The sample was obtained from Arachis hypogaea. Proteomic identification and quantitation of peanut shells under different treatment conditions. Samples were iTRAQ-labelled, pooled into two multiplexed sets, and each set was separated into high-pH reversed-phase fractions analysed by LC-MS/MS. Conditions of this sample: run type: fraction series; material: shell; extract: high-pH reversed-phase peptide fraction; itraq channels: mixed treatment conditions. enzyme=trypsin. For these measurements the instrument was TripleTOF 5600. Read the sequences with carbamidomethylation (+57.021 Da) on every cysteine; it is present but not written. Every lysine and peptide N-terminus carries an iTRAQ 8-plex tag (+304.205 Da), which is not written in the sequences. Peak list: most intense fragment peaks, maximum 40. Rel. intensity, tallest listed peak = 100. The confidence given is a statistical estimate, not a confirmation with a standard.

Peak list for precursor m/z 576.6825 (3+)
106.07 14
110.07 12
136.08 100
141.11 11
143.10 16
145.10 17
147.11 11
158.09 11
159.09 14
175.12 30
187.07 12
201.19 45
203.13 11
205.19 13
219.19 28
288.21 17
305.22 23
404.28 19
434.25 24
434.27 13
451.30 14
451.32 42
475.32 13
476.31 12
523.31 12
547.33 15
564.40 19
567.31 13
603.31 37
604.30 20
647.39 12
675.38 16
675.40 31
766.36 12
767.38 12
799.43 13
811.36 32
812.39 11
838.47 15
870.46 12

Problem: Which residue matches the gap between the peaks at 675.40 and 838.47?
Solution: The gap comes to 163.07. The residue that fits is tyrosine (Y), residue mass 163.06.

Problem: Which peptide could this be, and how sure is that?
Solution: ELQYINVLK
Confidence: 99%

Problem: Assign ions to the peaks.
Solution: 451.32 = y1; 675.40 = b3; 434.25 = b1; 564.40 = y2; 838.47 = b4; 547.33 = b2; 647.39 = a3

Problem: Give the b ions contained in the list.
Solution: b1, b2, b3 and b4.